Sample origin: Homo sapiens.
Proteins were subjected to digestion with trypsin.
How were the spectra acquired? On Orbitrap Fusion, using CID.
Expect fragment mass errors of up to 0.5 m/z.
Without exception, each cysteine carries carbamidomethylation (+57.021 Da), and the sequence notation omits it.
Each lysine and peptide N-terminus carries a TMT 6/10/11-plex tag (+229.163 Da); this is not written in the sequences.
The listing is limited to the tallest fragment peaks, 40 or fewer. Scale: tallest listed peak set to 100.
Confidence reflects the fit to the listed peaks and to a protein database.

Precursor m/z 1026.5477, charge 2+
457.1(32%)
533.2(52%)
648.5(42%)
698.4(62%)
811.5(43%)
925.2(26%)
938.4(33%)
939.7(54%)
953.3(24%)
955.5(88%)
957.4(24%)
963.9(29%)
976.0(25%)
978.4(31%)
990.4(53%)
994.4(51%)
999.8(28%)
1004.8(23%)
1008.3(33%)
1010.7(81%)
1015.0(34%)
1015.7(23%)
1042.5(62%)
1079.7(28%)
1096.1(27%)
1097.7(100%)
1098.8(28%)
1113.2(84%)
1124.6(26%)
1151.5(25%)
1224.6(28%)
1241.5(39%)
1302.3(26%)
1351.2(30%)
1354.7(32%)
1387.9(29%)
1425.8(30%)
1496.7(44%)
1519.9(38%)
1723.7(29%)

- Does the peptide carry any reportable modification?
  No, none to report.

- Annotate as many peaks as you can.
  533.2 is y4, 648.5 is y5 +D, 955.5 is y8 +PPL, 1042.5 is y9 +S, 1113.2 is y10 +A, 1241.5 is y11 +Q, 1354.7 is y12 +L, 1425.8 is y13 +A, 1496.7 is y14 +A, 1723.7 is y16 +QV, 457.1 is b2 +VQ, 698.4 is b5 +VAA, 811.5 is b6 +L, 939.7 is b7 +Q, 1010.7 is b8 +A, 1097.7 is b9 +S, 1519.9 is b13, 1224.6 is y11-NH3, 1079.7 is b9-H2O, 1387.9 is b12-NH3, 1098.8 is b9 isotope

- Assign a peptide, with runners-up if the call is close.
  VQVAALQASPPLDQDDR (confident, 99%)

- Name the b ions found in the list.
  b2, b5, b6, b7, b8, b9 and b13.

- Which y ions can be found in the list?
  y4, y5, y8, y9, y10, y11, y12, y13, y14 and y16.

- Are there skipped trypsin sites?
  No.

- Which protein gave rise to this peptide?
  Tight junction protein 2 (TJP2, Q9UDY2), residues 122 to 138.